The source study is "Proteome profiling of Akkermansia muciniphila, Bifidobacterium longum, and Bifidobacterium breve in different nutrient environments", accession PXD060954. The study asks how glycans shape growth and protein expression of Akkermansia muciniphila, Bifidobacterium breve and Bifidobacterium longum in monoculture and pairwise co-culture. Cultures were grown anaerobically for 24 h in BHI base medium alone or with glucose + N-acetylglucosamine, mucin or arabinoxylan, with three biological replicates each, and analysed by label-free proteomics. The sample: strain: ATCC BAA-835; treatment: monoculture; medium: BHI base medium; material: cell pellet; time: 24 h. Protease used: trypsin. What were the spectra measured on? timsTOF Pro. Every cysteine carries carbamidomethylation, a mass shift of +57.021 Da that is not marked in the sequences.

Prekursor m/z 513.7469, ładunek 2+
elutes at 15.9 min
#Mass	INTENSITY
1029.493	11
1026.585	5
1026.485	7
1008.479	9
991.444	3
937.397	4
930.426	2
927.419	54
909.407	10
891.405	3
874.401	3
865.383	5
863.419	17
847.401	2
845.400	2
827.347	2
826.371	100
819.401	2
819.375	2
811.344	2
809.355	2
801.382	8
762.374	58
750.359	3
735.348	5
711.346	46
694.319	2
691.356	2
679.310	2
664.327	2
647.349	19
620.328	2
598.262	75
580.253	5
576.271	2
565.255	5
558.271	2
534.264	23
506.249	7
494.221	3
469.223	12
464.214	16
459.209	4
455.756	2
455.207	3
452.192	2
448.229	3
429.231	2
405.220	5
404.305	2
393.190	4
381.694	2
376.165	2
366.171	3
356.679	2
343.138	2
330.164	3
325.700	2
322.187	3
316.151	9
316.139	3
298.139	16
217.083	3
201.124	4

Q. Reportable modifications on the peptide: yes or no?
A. Yes, as follows: oxidation on M6.

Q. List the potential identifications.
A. VTDIEM(+15.99)FR
ID confidence: confident
Runners-up: none in contention

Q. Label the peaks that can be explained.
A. {"201.124": "b2", "217.083": "int TD", "298.139": "b3-H2O", "316.151": "b3", "322.187": "y2", "330.164": "int TDI", "405.220": "y3-CH4SO", "429.231": "b4", "452.192": "y3-NH3", "455.207": "y7-H2O(2+)", "459.209": "int TDIE", "464.214": "y7(2+)", "469.223": "y3", "534.264": "y4-CH4SO", "558.271": "b5", "580.253": "y4-H2O", "598.262": "y4", "647.349": "y5-CH4SO", "694.319": "y5-NH3", "711.346": "y5", "762.374": "y6-CH4SO", "809.355": "y6-NH3", "826.371": "y6", "863.419": "y7-CH4SO", "909.407": "y7-H2O", "927.419": "y7", "1026.485": "p"}

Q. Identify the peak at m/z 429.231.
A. The ion at m/z 429.231 is b4, corresponding to the first 4 residues (VTDI), charge 1+.

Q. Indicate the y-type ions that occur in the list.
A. y2, y3, y4, y5, y6 and y7.